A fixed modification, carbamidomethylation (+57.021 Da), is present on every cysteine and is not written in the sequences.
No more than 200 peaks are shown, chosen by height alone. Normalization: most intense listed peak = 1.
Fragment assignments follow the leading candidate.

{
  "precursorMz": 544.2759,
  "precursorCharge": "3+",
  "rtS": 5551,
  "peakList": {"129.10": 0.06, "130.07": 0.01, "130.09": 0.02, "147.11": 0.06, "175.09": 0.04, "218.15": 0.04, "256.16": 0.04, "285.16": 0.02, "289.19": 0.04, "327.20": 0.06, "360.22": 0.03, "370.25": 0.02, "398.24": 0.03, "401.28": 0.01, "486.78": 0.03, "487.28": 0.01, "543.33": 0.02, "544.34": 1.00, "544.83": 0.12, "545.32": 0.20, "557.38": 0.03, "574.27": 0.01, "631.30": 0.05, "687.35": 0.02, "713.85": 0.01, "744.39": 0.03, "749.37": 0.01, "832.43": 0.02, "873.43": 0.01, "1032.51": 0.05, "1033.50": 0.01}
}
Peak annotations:
- y1, 147.11
- y6, 631.30
- y7, 744.39
- y8, 873.43
- b5, 574.27
- b6, 687.35
- y1-H2O, 129.10
- y1-NH3, 130.09
What it could be:
#1 KCGVELAEIDQSGPK | strong
Elemental formula: C68H115N19O25S
Calculated monoisotopic mass: 1629.8032 Da
Precursor mass error: +1.6 ppm
Bonds covered: 6 of 14
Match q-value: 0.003
Residues the ladder does not order: K1-E5, D10-P14

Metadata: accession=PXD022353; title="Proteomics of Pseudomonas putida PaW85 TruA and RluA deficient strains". The biological material was derived from Pseudomonas putida KT2440. Conditions of this sample: strain: PaW85 (KT2440 isogenic); material: whole cells; genotype: wild type; medium: M9 glucose + casamino acids; time: mid-log phase. The protease used was trypsin. Run on LTQ Orbitrap XL.